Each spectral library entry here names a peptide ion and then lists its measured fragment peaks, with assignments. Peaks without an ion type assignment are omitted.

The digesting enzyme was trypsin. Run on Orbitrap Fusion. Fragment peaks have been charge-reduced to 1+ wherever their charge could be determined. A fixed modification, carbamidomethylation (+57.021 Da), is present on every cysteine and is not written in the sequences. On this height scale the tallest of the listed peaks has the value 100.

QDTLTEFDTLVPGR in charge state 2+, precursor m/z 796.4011
101.071 9 a1
120.081 16 imm(F)
175.119 15 y1
227.065 7 b2-NH3
244.093 19 b2
263.103 10 internal FD
312.162 9 y3-NH3
327.129 21 b3-H2O
329.192 100 y3
345.141 11 b3
428.263 14 y4
642.389 21 y6
757.411 12 y7
904.479 27 y8
1033.523 20 y9
1134.581 26 y10
1348.701 9 y12
Probability correct: 0.99